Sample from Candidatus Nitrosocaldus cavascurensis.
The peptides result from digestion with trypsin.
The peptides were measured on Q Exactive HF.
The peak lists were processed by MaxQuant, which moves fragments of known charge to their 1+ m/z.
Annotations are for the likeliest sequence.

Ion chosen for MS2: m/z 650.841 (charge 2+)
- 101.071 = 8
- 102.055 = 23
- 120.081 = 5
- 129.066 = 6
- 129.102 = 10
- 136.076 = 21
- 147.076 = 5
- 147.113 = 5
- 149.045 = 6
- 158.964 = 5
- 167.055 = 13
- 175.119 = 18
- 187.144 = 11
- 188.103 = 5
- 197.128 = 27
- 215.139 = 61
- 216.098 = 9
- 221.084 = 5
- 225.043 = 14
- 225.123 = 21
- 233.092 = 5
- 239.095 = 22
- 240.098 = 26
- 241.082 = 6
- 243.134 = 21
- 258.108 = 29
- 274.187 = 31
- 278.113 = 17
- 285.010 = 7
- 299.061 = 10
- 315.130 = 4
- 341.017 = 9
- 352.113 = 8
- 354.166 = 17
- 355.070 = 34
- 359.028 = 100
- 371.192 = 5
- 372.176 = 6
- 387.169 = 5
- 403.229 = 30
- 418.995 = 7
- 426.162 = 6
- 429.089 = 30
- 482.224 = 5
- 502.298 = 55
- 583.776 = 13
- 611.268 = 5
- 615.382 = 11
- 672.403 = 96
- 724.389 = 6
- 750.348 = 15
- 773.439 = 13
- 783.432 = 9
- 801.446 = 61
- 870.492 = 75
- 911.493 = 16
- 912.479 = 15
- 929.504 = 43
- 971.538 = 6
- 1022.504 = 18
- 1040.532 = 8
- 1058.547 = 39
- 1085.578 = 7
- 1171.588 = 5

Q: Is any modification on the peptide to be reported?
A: Nope.

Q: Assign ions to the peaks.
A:
y6+ 672.403
a2+ 215.139
y7+ 801.446
y4+ 502.298
y8+ 929.504
y9+ 1058.547
y2+ 274.187
y3+ 403.229
int(EQ) 258.108
int(EQ-H2O) 240.098
a1+ 102.055
b2-H2O+ 225.123
b2+ 243.134
y1+ 175.119
b3-H2O+ 354.166
y8-H2O+ 911.493
y8-NH3+ 912.479
y5+ 615.382
y7-H2O+ 783.432
Imm-Q 101.071
y9-H2O+ 1040.532
b3+ 372.176
int(LEQ) 371.192
b5-H2O+ 611.268
b4-H2O+ 482.224
int(QEG) 315.130

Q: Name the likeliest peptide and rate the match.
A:
#1 ELEQEGIVEVR | 99%